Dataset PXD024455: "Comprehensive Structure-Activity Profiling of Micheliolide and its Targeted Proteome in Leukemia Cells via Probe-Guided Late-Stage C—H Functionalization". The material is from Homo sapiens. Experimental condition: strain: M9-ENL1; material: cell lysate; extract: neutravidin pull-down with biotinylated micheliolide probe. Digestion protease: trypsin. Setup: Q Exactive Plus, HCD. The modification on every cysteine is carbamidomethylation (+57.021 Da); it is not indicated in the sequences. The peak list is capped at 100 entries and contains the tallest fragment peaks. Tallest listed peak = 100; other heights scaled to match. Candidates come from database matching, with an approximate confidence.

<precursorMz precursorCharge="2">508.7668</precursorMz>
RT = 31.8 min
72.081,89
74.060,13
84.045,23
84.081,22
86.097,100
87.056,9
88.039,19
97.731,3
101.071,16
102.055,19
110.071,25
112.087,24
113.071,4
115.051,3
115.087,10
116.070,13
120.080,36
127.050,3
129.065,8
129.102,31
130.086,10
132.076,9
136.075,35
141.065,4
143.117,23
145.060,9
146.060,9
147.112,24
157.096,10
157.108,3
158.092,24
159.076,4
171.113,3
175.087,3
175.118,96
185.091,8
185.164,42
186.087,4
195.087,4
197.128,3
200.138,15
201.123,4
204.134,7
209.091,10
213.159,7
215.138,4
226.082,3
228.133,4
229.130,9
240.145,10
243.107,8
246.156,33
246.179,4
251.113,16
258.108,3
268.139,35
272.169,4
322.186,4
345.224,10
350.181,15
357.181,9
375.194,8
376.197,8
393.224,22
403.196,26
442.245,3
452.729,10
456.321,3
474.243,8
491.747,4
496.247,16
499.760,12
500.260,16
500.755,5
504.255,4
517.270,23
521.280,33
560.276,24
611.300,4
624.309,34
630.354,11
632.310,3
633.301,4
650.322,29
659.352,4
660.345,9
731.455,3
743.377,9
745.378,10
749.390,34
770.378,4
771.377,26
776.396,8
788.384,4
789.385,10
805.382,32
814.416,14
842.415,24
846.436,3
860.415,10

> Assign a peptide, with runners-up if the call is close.
[Gln->pyro-Glu]-QRVEQFAR [confident]

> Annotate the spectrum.
72.081 -> immonium V | 84.045 -> a1 | 101.071 -> immonium Q | 102.055 -> immonium E | 112.087 -> immonium R-NH3 | 120.080 -> immonium F | 157.108 -> y1-H2O | 158.092 -> y1-NH3 | 175.118 -> y1 | 229.130 -> y2-NH3 | 240.145 -> a2 | 246.156 -> y2 | 251.113 -> b2-NH3 | 258.108 -> internal EQ | 268.139 -> b2 | 350.181 -> b3-NH3 | 375.194 -> y6++ | 376.197 -> y3-NH3 | 393.224 -> y3 | 496.247 -> b4 | 499.760 -> precursor-H2O++ | 500.260 -> precursor-NH3++ | 504.255 -> y4-NH3 | 521.280 -> y4 | 624.309 -> b5 | 632.310 -> y5-H2O | 633.301 -> y5-NH3 | 650.322 -> y5 | 743.377 -> a6 | 749.390 -> y6 | 771.377 -> b6 | 814.416 -> a7 | 842.415 -> b7

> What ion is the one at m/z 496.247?
m/z 496.247, ion b4, the first 4 residues (QRVE), charge 1+.

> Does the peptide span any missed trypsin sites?
Missed after R2; count 1.

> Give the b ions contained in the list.
b2, b4, b5, b6 and b7.